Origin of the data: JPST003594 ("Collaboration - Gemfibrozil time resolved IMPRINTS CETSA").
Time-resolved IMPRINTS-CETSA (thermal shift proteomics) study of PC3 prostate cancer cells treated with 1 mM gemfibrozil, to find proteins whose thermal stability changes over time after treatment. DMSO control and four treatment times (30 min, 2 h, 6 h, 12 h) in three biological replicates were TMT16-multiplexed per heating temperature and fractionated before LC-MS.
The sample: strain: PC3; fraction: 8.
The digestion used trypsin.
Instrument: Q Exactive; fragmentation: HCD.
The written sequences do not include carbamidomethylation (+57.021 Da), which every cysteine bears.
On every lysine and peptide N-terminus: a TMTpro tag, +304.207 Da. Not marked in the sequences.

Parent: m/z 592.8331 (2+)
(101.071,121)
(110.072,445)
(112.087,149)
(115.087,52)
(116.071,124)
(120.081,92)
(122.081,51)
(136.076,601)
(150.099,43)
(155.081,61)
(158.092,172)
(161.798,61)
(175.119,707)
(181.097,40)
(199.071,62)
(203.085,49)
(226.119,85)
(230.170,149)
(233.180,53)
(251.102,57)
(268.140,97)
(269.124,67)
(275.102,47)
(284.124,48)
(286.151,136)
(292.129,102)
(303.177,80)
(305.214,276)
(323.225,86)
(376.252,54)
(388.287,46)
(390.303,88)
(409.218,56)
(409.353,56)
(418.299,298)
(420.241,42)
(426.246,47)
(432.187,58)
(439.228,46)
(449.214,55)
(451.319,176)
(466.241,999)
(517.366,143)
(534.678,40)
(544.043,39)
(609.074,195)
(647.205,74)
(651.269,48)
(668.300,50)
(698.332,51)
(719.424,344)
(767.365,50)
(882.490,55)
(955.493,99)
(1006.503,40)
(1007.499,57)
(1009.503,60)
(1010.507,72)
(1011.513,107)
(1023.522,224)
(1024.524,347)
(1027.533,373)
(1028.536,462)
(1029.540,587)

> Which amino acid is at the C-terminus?
R, that is, arginine.

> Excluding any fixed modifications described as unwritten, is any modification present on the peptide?
No reportable modification.

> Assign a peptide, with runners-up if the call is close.
IVSDYQR
Confidence: 95%
Runners-up: none close

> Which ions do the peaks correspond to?
466.241 y3; 175.119 y1; 136.076 Y immonium; 719.424 b4; 418.299 b1; 305.214 cleaved tag; 158.092 y1-NH3; 112.087 R-NH3 immonium; 517.366 b2; 286.151 y2-NH3; 101.071 Q immonium; 390.303 a1; 303.177 y2; 449.214 y3-NH3; 882.490 b5; 668.300 y5; 767.365 y6; 651.269 y5-NH3

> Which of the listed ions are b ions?
b1, b2, b4 and b5.

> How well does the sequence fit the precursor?
The calculated value is m/z 592.8334, and the resulting error is -0.4 ppm.